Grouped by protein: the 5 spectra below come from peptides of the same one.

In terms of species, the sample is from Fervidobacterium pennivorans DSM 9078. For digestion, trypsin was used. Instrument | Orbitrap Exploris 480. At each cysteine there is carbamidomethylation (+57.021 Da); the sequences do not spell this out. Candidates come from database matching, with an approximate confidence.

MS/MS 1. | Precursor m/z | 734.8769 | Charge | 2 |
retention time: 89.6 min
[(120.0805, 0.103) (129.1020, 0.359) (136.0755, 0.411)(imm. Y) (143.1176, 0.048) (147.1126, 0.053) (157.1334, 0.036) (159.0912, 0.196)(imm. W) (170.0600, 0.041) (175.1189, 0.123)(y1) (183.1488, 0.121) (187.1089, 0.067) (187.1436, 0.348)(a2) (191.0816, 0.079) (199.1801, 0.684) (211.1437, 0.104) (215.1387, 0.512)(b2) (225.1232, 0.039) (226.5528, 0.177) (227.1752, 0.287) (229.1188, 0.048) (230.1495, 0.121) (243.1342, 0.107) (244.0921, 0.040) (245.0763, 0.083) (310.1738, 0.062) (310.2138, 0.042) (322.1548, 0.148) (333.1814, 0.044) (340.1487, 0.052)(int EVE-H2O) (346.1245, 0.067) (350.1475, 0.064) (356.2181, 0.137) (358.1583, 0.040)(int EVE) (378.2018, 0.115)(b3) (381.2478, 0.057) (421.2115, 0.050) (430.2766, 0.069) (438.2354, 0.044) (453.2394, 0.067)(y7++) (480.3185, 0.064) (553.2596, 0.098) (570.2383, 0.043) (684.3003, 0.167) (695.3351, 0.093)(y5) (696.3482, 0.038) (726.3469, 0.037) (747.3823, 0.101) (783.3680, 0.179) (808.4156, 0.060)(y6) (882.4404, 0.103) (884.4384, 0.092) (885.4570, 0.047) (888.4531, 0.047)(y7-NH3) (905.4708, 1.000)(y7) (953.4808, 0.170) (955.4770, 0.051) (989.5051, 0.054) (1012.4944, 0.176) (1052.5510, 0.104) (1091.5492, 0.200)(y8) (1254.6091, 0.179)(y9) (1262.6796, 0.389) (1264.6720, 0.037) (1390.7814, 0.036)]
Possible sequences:
- TLYWPLYEVER: 0.99

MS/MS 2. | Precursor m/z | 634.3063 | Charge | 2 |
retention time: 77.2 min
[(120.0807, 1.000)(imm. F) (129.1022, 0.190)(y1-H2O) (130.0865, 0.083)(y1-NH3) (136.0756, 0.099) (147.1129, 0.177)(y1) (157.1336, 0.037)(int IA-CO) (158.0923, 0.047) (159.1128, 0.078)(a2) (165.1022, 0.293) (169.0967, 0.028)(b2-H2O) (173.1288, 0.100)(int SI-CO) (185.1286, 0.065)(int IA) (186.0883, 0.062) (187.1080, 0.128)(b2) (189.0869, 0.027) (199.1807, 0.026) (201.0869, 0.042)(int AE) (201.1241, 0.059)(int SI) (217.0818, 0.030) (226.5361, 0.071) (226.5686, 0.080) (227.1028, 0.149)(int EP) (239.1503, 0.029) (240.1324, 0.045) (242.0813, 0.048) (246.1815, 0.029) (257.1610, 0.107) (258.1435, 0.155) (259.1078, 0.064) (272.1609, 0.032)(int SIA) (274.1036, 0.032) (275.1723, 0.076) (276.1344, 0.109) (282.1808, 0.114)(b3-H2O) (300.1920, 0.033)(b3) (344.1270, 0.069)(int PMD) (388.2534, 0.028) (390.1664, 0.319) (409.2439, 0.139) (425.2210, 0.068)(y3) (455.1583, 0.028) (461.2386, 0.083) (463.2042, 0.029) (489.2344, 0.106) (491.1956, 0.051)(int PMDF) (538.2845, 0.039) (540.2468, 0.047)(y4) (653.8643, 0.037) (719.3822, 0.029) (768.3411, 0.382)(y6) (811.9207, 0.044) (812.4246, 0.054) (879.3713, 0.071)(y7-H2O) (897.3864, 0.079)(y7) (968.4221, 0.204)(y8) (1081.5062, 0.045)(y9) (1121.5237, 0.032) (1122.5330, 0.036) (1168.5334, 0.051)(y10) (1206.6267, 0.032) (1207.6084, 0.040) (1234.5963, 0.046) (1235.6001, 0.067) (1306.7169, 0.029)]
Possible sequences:
- VSIAEPMDFMK: 0.99

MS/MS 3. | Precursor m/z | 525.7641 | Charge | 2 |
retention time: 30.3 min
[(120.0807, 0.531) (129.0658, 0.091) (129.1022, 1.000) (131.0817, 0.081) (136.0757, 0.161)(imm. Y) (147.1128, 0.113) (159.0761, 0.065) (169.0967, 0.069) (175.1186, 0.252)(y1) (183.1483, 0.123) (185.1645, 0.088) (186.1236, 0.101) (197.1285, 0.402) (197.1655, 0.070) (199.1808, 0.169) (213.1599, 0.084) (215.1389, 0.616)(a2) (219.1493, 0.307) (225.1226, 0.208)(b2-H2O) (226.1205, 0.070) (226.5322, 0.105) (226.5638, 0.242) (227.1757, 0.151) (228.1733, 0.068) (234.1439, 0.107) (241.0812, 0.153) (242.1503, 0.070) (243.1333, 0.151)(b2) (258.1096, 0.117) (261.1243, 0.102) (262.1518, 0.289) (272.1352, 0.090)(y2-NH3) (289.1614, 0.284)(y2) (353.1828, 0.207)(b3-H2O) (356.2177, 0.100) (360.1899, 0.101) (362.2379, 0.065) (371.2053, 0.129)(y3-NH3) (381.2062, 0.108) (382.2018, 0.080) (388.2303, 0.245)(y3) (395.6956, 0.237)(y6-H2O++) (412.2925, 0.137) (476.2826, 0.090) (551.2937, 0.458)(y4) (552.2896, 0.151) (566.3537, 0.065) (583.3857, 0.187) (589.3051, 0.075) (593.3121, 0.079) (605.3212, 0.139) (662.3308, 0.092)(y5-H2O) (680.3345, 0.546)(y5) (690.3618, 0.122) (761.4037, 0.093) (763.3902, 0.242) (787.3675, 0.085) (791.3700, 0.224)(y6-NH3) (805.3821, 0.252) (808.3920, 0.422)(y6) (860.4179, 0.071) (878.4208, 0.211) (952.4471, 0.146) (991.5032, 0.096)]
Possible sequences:
- ELQEYVNR: 0.99

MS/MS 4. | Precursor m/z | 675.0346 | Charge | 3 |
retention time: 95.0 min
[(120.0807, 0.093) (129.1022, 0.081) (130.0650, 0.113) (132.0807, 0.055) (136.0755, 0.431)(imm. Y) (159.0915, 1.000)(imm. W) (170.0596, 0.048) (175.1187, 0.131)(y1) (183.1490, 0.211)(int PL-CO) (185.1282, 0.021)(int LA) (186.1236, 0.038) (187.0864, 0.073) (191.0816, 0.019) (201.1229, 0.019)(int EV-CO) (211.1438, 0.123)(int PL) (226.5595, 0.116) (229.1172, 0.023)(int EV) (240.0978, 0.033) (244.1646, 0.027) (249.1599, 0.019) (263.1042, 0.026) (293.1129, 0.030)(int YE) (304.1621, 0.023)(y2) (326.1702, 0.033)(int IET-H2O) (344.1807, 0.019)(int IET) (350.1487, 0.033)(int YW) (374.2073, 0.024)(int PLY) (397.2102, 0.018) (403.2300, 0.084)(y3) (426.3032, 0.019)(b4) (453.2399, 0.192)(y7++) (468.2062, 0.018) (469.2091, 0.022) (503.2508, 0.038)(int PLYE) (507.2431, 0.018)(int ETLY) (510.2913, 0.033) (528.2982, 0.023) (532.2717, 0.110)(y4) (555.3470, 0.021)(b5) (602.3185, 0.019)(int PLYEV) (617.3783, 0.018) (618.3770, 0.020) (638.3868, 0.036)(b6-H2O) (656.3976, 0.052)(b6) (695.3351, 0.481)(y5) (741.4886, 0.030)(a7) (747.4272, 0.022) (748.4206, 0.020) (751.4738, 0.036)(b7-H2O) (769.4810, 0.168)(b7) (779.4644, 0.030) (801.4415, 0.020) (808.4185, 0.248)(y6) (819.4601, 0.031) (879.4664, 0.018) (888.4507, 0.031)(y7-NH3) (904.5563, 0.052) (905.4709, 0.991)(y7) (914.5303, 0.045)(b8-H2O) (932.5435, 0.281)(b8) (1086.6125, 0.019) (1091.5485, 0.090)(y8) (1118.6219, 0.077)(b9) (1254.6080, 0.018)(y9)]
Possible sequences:
- KLAIETLYWPLYEVER: 0.99

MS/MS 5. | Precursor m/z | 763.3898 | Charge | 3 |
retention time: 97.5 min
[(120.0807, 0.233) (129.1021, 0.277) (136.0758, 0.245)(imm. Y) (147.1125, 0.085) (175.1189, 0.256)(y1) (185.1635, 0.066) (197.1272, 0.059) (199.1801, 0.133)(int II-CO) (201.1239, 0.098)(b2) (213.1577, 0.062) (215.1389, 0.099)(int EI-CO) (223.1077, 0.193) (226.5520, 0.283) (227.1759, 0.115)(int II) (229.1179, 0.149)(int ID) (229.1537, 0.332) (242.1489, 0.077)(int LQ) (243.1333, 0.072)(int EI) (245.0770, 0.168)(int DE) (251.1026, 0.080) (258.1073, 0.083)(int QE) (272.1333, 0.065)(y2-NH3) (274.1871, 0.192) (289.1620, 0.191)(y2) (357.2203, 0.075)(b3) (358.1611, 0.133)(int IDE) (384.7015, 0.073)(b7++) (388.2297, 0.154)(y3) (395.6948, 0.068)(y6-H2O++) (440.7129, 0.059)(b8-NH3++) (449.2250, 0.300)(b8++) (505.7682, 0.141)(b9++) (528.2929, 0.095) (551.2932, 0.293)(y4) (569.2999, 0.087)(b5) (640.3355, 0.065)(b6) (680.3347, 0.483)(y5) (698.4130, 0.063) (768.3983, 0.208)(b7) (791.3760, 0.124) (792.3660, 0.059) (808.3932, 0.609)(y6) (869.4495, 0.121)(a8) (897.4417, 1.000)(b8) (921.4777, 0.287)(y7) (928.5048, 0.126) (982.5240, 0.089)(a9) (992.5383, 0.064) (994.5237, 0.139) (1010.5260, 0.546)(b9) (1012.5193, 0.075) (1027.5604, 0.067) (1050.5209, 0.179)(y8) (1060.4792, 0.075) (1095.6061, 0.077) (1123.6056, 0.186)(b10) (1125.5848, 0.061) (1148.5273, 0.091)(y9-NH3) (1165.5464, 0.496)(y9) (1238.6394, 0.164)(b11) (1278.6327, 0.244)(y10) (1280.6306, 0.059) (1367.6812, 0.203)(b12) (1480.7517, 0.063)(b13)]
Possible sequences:
- LSRPDAQEIIDELQEYVNR: 0.99

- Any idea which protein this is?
  2-oxoacid:ferredoxin oxidoreductase, beta subunit (Ferpe_1200, H9UCP5).

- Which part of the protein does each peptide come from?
  VSIAEPMDFMK (198-208), KLAIETLYWPLYEVER (244-259), TLYWPLYEVER (249-259), LSRPDAQEIIDELQEYVNR (288-306), ELQEYVNR (299-306).

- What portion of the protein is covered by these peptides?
  They cover 14% of the protein, 46 of its 324 residues.